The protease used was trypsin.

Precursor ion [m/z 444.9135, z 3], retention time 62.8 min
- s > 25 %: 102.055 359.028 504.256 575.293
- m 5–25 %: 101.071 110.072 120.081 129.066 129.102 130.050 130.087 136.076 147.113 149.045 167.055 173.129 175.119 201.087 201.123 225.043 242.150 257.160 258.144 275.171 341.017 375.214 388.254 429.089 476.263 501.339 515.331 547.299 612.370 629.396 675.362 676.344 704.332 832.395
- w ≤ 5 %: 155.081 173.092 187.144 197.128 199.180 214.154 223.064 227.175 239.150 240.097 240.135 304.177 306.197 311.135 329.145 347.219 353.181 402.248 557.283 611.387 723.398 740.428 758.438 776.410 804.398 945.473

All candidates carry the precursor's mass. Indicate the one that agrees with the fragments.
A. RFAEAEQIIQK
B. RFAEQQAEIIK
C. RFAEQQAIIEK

A, sequence RFAEAEQIIQK. b and y ions matched: 13 for A, 5 for B and 4 for C.

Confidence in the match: 0.99
Assignments:
Q immonium: 101.071
E immonium: 102.055
F immonium: 120.081
y1-H2O: 129.102
y1-NH3: 130.087
y1: 147.113
y2-H2O: 257.160
y2-NH3: 258.144
y2: 275.171
b2: 304.177
int(AEQ-H2O): 311.135
int(AEQ): 329.145
a3: 347.219
b3: 375.214
y3: 388.254
a4: 476.263
y4: 501.339
b4: 504.256
a5: 547.299
b5-H2O: 557.283
b5: 575.293
y5-NH3: 612.370
y5: 629.396
a6: 676.344
b6: 704.332
y6-H2O: 740.428
y6: 758.438
a7: 804.398
b7: 832.395
b8: 945.473